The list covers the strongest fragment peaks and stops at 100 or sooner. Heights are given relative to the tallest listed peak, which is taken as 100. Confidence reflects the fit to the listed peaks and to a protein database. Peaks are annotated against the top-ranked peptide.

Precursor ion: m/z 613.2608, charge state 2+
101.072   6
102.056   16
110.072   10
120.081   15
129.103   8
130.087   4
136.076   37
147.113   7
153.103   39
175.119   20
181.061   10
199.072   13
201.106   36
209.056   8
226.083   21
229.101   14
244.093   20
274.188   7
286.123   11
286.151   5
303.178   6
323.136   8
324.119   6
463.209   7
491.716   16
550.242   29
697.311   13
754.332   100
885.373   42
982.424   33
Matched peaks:
* 175.119 = y1+ +R
* 303.178 = y2+ +Q
* 463.209 = y3+ +C[Carbamidomethyl]
* 550.242 = y4+ +S
* 697.311 = y5+ +F
* 754.332 = y6+ +G
* 885.373 = y7+ +M
* 982.424 = y8+ +P
* 491.716 = y8++
* 244.093 = b2+ +EN
* 286.151 = y2-NH3+
* 226.083 = b2-H2O+
* 323.136 = b3-H2O+
* 324.119 = b3-NH3+
* 102.056 = a1+
* 201.106 = internal-PM-CO
* 229.101 = internal-PM
* 286.123 = internal-PMG
* 101.072 = imm. Q
* 120.081 = imm. F
Call: ENPMGFSC[Carbamidomethyl]QR
Match probability: 0.99
Could also be: nothing close
Calculated monoisotopic mass: 1224.5016 Da
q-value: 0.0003
Protein's organism: Equus caballus
Precursor neutral mass: 1224.507 Da

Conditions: The sample analysed here came from Equus caballus. Recorded for this sample: material: synovial fluid; extract: ProteoMiner depleted. Enzyme: trypsin. For these measurements the instrument was Q Exactive.